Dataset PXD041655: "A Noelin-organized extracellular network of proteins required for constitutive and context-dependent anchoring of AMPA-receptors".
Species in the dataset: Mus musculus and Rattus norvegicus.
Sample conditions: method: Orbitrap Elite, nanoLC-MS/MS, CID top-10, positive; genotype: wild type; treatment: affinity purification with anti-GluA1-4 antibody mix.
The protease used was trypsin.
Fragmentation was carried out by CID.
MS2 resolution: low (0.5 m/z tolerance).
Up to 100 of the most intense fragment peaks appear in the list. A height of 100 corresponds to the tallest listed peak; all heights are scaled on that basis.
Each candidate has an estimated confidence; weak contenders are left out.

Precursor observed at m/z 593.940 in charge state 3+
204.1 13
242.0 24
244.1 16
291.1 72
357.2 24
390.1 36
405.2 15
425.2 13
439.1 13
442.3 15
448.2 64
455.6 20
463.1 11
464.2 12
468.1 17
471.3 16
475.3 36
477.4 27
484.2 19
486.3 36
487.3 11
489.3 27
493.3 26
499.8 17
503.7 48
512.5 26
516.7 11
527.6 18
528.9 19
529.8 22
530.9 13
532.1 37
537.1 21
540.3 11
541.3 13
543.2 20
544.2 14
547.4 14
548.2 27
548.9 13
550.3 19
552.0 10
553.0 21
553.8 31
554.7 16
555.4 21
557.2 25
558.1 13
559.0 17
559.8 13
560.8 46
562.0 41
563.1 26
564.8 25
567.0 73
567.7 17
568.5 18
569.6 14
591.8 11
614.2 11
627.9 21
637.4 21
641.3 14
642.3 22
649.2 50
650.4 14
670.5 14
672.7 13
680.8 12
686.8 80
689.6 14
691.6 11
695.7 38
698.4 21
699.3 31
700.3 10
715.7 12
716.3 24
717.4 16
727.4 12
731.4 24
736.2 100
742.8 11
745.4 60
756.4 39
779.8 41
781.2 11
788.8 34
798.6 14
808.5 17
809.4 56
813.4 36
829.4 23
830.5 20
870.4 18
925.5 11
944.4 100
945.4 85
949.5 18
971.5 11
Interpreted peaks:
y2	204.1
y3	291.1
y4	390.1
y5-H2O	471.3
y9++	484.2
b11++	486.3
y5	489.3
y11++	541.3
b6	642.3
y6	649.2
y6 M+1	650.4
b14++	695.7
y15++	698.4
b7	699.3
b7 M+1	700.3
b15++	745.4
b8	756.4
b16++	788.8
y7	809.4
b9	813.4
b10	870.4
b11	971.5
ID: LRDEAGGGGGTC[Carbamidomethyl]C[Carbamidomethyl]VVSGK, 0.99
Mods: carbamidomethylation on C12 and carbamidomethylation on C13
Calculated monoisotopic mass: 1778.8040 Da
Intensity explained: 26%
Protein match: Membrane-associated guanylate kinase, WW and PDZ domain-containing protein 3 (Magi3, Q9EQJ9)
Protein positions: 48-65
Neutral mass: 1778.798 Da
Residues the ladder does not order: L1-D3, E4-G6, G17-K18